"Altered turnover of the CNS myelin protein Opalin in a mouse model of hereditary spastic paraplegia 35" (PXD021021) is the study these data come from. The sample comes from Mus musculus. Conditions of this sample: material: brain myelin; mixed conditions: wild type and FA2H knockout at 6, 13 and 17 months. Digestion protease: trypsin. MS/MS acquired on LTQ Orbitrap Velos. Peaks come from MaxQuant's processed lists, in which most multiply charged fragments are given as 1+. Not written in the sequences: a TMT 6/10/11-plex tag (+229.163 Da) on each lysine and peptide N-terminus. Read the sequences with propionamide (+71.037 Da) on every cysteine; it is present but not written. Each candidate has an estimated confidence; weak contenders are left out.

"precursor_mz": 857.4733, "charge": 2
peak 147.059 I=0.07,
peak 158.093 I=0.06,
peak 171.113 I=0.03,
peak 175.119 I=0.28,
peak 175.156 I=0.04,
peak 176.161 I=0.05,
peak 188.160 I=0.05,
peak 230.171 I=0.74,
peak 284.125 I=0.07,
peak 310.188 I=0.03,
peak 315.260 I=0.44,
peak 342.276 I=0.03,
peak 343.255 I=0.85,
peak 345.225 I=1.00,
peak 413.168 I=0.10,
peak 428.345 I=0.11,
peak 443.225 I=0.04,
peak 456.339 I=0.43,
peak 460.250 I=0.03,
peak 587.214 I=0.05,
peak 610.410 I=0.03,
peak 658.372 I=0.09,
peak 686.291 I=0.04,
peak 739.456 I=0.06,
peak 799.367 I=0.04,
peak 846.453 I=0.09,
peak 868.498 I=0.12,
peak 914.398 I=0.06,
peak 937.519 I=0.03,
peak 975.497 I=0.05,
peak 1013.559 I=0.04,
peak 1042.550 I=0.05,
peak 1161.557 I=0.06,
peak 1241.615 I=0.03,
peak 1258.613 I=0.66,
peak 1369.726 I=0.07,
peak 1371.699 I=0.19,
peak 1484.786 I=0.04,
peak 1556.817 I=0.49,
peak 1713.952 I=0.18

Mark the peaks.
175.119 y1 +R
345.225 y3 +GL
460.250 y4 +D
846.453 y7 +CVL
975.497 y8 +E
1161.557 y10 +GE
1258.613 y11 +P
1371.699 y12 +L
343.255 b1 +L
456.339 b2 +L
610.410 b4 +PG
739.456 b5 +E
868.498 b6 +E
1042.550 b7 +C
1369.726 b10 +VLD
158.093 y1-NH3
443.225 y4-NH3
315.260 a1
428.345 a2
1713.952 parent
171.113 int. GL
284.125 int. PGE
413.168 int. PGEE
587.214 int. PGEEC
230.171 cleaved tag

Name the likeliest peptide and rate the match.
{"LLPGEECVLDGLR": "confident, 99%"}